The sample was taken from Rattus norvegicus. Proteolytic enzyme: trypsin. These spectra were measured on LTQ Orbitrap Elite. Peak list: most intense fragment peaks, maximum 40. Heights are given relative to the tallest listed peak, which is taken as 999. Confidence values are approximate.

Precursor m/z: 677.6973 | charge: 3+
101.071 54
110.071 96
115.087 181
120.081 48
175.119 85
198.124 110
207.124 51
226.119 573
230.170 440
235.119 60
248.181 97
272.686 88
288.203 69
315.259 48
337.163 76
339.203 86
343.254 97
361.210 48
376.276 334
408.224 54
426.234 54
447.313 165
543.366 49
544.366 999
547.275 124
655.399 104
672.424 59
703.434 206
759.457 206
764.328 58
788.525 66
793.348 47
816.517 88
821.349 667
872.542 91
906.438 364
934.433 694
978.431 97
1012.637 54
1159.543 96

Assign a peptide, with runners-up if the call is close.
[TMT6plex]-MADC[Carbamidomethyl]GGLPQISQPAK[TMT6plex], probability 99%

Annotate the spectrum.
imm(Q) at 101.071 | internal-PQ-CO at 198.124 | internal-PQ at 226.119 | intact tag at 230.170 | y3++ at 272.686 | internal-LPQ at 339.203 | b1 at 361.210 | y1 at 376.276 | internal-PQIS at 426.234 | y2 at 447.313 | y3 at 544.366 | b3 at 547.275 | y4-NH3 at 655.399 | y4 at 672.424 | y5 at 759.457 | b5 at 764.328 | b6 at 821.349 | y6 at 872.542 | a7 at 906.438 | b7 at 934.433 | b9 at 1159.543

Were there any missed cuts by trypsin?
No missed sites.